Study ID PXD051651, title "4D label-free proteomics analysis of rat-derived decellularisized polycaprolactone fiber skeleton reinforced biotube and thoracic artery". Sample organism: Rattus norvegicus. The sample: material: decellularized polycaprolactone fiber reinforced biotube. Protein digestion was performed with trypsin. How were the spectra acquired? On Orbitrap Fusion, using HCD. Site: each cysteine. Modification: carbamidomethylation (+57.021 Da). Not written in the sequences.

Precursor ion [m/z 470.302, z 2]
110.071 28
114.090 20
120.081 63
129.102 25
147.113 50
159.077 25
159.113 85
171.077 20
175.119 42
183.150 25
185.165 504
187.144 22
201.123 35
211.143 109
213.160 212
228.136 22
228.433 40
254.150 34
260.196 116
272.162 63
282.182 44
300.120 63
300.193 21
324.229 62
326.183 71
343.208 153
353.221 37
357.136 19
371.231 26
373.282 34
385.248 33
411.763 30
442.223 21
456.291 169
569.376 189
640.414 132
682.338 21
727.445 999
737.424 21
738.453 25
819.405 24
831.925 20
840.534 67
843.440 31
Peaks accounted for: [(175.119, "y(1)"), (343.208, "y(3)"), (456.291, "y(4)"), (569.376, "y(5)"), (640.414, "y(6)"), (727.445, "y(7)"), (840.534, "y(8)"), (213.160, "b(2)"), (300.193, "b(3)"), (371.231, "b(4)"), (326.183, "y(3)-NH3"), (411.763, "y(8)-H2O++"), (282.182, "b(3)-H2O"), (353.221, "b(4)-H2O"), (185.165, "a(2)"), (159.077, "int. SA"), (183.150, "int. LP-CO"), (201.123, "int. LS"), (211.143, "int. LP"), (254.150, "int. LSA-H2O"), (272.162, "int. LSA"), (324.229, "int. LLP")]
Proposed peptide: VLSALLPAR, probability 0.99
Formula: C43H78N12O11 | Monoisotopic mass: 938.5913 Da | From protein: 1-acylglycerol-3-phosphate O-acyltransferase 5 (Agpat5, A0ABK0M2Y8) | Organism: Rattus norvegicus | Residues whose order the peaks leave open: P7-A8